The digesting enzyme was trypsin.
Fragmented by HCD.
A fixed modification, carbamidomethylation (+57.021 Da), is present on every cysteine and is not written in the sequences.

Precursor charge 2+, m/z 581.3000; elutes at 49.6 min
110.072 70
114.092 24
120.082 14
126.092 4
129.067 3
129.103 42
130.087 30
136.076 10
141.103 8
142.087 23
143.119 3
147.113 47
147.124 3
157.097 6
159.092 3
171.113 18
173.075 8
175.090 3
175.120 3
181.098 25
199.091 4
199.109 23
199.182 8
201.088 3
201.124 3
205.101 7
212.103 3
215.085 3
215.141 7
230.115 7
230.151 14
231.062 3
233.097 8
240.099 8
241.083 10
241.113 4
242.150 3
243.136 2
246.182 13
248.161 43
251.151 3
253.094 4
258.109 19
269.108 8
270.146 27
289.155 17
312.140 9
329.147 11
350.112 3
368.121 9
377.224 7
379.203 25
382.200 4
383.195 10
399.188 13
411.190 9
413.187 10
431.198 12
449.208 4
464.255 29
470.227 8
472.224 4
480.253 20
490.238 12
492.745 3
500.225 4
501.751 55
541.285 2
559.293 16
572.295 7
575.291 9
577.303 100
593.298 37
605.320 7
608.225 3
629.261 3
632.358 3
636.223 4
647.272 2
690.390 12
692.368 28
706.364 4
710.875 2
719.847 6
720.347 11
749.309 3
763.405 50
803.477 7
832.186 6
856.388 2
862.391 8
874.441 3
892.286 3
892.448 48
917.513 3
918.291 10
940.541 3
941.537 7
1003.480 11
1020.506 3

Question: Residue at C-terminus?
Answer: Lysine, K.

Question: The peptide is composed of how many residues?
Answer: A total of 10 residues.

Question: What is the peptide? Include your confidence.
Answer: (+42.01)-VQEAVESMVK
Match probability: 99%

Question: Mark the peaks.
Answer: 501.751 (y9-18^2+) | 763.405 (y7) | 892.448 (y8) | 147.113 (y1) | 129.103 (y1-18) | 593.298 (y5) | 130.087 (y1-17) | 464.255 (y4) | 692.368 (y6) | 270.146 (b2) | 114.092 (a1) | 142.087 (b1) | 399.188 (b3) | 246.182 (y2) | 329.147 (internal QEA) | 1003.480 (y9-17) | 575.291 (y5-18) | 470.227 (b4) | 572.295 (parent-18^2+) | 377.224 (y3) | 1020.506 (y9) | 874.441 (y8-18) | 242.150 (a2)

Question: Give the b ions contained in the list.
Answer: b1, b2, b3 and b4.

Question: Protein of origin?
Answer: Protein FAM136A (FAM136A, Q96C01), residues 9 to 18.

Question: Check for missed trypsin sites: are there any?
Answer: None were missed.